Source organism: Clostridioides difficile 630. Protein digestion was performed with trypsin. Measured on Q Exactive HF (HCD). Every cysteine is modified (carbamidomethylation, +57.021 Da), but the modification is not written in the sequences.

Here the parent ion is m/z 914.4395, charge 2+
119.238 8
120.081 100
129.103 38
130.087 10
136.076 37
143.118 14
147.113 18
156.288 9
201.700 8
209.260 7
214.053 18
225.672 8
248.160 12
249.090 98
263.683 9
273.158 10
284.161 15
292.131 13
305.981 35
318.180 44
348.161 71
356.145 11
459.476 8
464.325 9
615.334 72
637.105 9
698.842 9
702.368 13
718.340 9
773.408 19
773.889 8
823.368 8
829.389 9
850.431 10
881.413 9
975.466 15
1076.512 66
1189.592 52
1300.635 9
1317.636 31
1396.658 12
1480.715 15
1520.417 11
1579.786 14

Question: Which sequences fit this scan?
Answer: TM[Oxidation]VYQLTSDASPEELK
How sure: 0.99

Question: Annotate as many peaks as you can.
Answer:
mz,ion
129.10,y1-H2O+
130.09,y1-NH3+
136.08,immonium Y
147.11,y1+
249.09,b2+
284.16,b3-CH4SO+
292.13,int. YQ
348.16,b3+
356.15,int. PEE
615.33,y5+
702.37,y6+
773.41,y7+
975.47,y9+
1076.51,y10+
1189.59,y11+
1300.64,y12-NH3+
1480.72,y13+
1579.79,y14+

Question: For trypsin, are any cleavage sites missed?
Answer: The peptide contains none.

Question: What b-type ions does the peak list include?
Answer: b2 and b3.